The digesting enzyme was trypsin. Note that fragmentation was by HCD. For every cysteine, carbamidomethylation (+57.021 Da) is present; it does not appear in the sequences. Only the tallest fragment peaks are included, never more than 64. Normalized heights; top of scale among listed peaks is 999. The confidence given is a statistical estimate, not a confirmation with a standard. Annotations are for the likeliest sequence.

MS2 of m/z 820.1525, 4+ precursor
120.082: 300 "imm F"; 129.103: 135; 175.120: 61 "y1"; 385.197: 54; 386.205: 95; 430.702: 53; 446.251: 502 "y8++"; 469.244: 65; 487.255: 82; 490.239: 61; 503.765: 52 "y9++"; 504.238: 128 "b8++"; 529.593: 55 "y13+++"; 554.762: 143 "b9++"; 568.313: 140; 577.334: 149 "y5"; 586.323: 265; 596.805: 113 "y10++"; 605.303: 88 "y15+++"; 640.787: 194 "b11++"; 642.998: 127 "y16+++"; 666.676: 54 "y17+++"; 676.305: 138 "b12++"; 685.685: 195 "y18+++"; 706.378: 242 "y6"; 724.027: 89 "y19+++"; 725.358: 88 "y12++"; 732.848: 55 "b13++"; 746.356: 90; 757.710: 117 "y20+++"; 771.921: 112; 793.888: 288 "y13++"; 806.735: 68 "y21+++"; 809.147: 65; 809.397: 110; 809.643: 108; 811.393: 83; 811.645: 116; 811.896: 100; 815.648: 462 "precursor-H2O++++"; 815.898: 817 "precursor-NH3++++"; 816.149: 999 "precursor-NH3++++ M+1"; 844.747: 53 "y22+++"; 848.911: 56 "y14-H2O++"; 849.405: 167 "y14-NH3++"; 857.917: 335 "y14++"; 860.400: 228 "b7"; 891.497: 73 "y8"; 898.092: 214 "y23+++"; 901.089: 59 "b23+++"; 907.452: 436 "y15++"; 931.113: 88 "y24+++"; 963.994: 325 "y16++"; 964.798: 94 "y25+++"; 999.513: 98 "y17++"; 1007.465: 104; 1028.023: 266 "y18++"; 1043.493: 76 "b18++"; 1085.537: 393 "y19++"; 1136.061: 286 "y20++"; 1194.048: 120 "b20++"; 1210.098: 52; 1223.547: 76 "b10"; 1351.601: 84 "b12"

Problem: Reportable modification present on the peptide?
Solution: No modifications to list.

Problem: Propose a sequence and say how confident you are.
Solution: RTQTVCNFTDGALVQHQEWDGKESTITR (0.99)

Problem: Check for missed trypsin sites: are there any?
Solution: Yes, 2; the enzyme did not cut after R1 and K22.

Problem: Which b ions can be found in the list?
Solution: b7, b8, b9, b10, b11, b12, b13, b18, b20 and b23.

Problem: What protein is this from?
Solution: Putative fatty acid-binding protein 5-like protein 3 (FABP5P3, A8MUU1), residues 48 to 75.

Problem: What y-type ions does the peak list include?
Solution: y1, y5, y6, y8, y9, y10, y12, y13, y14, y15, y16, y17, y18, y19, y20, y21, y22, y23, y24 and y25.